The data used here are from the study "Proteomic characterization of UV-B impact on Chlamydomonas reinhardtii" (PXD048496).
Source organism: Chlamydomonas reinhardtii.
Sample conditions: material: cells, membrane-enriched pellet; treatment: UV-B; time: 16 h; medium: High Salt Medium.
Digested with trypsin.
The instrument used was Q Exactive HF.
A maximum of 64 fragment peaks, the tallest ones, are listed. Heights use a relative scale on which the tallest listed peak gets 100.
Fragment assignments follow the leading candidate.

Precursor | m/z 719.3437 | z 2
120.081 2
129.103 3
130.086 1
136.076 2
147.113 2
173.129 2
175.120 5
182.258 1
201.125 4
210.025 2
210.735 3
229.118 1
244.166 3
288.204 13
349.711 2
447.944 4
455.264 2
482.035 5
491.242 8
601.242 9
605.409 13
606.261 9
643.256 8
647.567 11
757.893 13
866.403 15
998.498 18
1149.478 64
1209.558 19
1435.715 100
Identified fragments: [(175.120, "y1 +R"), (491.242, "y5"), (606.261, "y6 +D"), (866.403, "y8 +FL"), (1209.558, "y11 +SQQ"), (229.118, "b2 +EV"), (201.125, "a2"), (120.081, "Imm-F")]
Rank 1: EVSQQFLDGGMAR, 0.90
Intensity explained: 18%; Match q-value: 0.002; Protein's organism: Chlamydomonas reinhardtii; Residues the ladder does not order: E1-V2, S3-Q5, F6-L7, G9-A12